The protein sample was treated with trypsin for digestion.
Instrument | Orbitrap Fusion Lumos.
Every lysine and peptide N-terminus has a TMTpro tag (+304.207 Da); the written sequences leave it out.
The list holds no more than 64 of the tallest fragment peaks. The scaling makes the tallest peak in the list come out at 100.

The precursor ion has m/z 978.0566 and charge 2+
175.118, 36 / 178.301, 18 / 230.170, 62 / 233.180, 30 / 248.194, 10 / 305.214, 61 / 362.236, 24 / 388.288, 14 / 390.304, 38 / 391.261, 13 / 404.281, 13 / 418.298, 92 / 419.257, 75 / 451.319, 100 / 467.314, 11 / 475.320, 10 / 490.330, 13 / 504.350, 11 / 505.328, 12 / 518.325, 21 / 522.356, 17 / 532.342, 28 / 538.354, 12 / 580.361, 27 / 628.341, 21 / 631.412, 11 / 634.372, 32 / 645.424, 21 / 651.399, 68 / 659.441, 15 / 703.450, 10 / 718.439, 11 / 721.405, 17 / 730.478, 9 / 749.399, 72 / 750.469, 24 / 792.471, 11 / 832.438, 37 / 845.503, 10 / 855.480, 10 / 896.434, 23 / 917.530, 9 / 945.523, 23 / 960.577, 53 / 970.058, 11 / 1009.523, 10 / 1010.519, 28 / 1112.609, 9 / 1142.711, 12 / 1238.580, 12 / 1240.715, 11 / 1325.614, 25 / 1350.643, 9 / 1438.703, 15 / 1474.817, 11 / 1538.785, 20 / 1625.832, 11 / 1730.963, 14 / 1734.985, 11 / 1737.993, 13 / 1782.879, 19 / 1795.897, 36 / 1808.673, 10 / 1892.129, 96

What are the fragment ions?
y1 +K 451.319
y2 +E 580.361
y3 +A 651.399
y4 +V 750.469
b1 +I 418.298
b2 +S 505.328
b3 +E 634.372
b4 +N[Deamidated] 749.399
b5 +M[Oxidation] 896.434
b6 +I 1009.523
y8-CH4SO 1142.711
b5-CH4SO 832.438
b6-CH4SO 945.523
b9-CH4SO 1240.715
a1 390.304
a4 721.405
intact tag 305.214

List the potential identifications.
ISEN[Deamidated]M[Oxidation]IPVVAEK
ID confidence: 99%